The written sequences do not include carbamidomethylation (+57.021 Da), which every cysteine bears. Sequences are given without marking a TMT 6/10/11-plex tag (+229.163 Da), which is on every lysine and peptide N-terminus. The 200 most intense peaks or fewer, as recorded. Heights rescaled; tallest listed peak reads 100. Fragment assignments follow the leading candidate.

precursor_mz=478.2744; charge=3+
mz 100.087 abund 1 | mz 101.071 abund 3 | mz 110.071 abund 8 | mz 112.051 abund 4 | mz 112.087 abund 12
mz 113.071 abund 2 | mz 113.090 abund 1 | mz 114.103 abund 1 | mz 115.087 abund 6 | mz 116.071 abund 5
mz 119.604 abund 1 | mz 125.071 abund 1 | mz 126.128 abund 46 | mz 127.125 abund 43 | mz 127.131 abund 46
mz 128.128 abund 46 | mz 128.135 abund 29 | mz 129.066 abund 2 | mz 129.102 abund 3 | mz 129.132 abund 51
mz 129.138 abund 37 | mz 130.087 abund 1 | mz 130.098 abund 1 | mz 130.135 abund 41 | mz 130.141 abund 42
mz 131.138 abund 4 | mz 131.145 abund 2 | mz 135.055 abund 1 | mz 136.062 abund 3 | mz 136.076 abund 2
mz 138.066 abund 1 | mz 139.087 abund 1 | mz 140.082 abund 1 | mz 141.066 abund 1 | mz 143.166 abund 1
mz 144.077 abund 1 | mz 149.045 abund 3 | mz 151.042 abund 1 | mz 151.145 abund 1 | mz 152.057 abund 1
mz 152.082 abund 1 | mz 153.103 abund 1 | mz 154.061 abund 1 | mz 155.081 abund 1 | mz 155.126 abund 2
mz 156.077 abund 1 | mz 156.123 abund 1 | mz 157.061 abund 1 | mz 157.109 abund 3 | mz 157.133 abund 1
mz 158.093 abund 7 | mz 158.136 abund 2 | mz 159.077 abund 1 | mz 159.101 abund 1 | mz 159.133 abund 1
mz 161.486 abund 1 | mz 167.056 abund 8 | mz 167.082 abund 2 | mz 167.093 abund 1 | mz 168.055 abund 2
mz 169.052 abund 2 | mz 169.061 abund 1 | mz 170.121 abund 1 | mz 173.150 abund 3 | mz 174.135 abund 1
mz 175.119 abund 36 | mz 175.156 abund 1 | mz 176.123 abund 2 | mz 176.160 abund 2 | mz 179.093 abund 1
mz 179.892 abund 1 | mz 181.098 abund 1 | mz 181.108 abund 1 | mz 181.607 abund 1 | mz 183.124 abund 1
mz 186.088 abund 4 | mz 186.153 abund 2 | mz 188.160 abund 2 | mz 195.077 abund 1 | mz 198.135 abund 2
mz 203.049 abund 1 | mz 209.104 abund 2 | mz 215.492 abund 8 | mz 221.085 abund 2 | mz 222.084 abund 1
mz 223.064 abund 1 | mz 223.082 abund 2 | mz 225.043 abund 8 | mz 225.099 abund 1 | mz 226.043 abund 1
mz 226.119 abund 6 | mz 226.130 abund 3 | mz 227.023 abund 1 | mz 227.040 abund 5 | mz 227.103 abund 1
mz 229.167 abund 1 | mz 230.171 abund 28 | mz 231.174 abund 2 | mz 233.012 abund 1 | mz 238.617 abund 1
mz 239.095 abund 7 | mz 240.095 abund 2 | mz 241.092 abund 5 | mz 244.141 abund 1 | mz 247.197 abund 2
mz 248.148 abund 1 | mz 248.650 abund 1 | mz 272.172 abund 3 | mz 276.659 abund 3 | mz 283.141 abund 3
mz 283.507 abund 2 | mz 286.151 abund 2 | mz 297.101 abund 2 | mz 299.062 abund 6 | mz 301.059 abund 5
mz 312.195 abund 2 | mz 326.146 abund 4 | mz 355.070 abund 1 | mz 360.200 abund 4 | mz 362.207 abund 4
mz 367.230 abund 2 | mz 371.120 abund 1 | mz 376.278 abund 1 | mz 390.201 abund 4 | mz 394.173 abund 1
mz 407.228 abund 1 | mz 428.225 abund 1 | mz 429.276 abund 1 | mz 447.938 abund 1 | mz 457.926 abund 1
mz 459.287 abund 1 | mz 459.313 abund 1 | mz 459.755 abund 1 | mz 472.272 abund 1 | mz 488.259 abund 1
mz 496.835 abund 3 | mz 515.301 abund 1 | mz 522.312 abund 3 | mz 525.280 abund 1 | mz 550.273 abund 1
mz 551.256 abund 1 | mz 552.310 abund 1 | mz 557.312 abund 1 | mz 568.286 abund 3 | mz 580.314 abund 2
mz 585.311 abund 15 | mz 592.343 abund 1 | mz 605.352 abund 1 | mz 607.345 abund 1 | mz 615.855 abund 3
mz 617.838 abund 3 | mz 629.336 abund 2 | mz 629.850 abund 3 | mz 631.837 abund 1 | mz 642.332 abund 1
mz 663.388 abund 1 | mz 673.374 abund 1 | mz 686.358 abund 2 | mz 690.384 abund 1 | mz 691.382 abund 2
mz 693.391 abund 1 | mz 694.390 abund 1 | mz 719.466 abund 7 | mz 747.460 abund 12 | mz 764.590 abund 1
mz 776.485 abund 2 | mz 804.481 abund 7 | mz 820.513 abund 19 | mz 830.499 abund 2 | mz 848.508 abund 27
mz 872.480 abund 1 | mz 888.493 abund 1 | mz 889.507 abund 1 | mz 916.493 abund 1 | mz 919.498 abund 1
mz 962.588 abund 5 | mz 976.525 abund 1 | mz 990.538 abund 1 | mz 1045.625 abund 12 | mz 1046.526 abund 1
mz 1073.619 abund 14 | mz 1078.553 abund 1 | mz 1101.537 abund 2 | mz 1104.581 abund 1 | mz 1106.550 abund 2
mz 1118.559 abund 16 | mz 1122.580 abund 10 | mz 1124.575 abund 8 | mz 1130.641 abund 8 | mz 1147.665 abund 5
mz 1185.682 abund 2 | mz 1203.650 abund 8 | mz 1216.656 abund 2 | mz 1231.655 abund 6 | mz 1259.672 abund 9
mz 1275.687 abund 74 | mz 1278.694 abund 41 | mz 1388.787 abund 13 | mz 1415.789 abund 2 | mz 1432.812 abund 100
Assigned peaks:
101.071  imm. Q
112.087  imm. R-NH3
113.090  imm. R-NH3 M+1
126.128  tag reporter
127.125  tag reporter
127.131  tag reporter
128.128  tag reporter
128.135  tag reporter
129.132  tag reporter
129.138  tag reporter
130.135  tag reporter
130.141  tag reporter
131.138  tag reporter
131.145  tag reporter
157.109  y_1-H2O+
158.093  y_1-NH3+
175.119  y_1+
176.123  y_1+ M+1
230.171  tag ion
231.174  tag ion M+1
283.141  int. PQG
286.151  y_2-NH3+
360.200  y_3+
362.207  a_1+
390.201  b_1+
472.272  precursor-H2O+++
488.259  y_4+
522.312  y_7++
557.312  b_6-NH3++
568.286  y_5-NH3+
585.311  y_5+
629.850  b_7++
686.358  y_6+
719.466  a_2+
747.460  b_2+
820.513  a_3+
830.499  b_3-H2O+
848.508  b_3+
1045.625  a_5+
1073.619  b_5+
1130.641  b_6+
1432.812  precursor+
Rank 1: CKTPQGQR, 0.98
Modified residues: only the fixed ones; Theoretical neutral mass: 1431.8022 Da; Precursor mass error: -0.6 ppm; Explained intensity: 62%; Backbone bonds with an ion: 7 of 7; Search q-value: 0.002; Species: Homo sapiens; Residues whose order the peaks leave open: none

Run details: The sample was taken from Homo sapiens. The sample: strain: iPSC line with NKX2-1 GFP and SFTPC tdTomato reporters; material: iPSC-derived alveolar epithelial type 2 cells; genotype: doxycycline-inducible KRAS G12D in AAVS1; extract: phosphopeptide enrichment; tmt mix: doxycycline vs vehicle. Cleavage enzyme: trypsin. Data were collected on Q Exactive HF-X. Multiply charged fragments may be listed at their singly charged m/z, since the data were charge-deconvoluted.